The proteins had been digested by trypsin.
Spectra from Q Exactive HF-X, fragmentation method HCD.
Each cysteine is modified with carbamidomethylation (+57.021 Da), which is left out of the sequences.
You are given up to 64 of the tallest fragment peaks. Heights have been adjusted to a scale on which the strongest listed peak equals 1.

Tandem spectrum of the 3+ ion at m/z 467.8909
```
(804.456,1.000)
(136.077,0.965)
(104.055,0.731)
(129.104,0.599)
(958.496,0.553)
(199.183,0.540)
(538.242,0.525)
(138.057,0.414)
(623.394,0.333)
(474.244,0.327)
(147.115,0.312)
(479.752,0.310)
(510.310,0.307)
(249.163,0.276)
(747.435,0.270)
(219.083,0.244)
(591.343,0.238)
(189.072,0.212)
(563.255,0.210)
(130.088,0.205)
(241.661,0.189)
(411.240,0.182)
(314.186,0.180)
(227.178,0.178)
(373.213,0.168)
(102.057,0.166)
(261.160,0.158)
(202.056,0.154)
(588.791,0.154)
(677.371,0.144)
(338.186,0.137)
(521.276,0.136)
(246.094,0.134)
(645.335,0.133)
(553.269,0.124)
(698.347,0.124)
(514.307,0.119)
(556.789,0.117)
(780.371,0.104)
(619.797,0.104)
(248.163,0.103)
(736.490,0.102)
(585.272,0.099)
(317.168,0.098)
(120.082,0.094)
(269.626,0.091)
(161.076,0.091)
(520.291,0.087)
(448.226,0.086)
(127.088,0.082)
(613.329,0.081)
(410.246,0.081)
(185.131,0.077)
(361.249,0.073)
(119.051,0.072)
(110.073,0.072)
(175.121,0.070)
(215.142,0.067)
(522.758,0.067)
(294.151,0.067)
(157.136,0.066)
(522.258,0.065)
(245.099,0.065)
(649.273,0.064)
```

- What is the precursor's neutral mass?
  The neutral mass is 1400.651 Da, from (m/z − 1.00728) × 3.

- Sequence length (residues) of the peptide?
  Residue count: 11.

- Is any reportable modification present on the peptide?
  No reportable modification.

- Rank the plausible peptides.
  YLDDCSKFPEK
Conf.: confident, 99%

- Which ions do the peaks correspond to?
  102.06: Imm-E
120.08: Imm-F
129.10: y1-H2O
130.09: y1-NH3
136.08: Imm-Y
147.12: y1
249.16: a2
373.21: y3
448.23: y7++
563.26: y9++
619.80: y10++
Apparently also in the isolation window: KANPVILEPM[Oxidation]M[Oxidation]K, 3+, precursor 468.26. Ions: y2 294.15, b3 314.19, b4 411.24, b5 510.31, y4 538.24, b6 623.39, y6 780.37